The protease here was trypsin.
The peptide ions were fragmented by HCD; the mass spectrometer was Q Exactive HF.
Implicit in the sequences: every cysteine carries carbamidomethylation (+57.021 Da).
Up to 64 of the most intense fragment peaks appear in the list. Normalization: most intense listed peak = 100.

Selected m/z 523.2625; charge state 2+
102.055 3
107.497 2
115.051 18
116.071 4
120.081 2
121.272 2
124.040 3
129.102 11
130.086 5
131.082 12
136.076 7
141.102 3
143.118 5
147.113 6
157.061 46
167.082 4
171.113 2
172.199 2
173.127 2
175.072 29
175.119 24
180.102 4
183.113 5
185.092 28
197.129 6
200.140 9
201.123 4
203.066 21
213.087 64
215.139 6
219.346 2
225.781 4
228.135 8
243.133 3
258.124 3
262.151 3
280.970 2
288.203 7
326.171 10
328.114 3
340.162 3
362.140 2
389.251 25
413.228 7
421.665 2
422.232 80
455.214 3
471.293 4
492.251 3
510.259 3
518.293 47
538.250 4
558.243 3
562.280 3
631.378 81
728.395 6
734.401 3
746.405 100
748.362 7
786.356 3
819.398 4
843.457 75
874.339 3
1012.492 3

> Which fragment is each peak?
746.405 = y6; 631.378 = y5; 422.232 = y7 2+; 843.457 = y7; 213.087 = int(DP); 518.293 = y4; 175.072 = a2; 185.092 = int(DP-CO); 389.251 = y3; 175.119 = y1; 203.066 = b2; 326.171 = int(PDL); 413.228 = y7-H2O 2+; 288.203 = y2; 728.395 = y6-H2O; 197.129 = int(TL-H2O); 215.139 = int(TL); 243.133 = int(LE); 455.214 = int(PDLE); 328.114 = int(DPD); 102.055 = immonium E

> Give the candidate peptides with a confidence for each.
SDPDLETLR
Reliability: high
Other possibilities: none found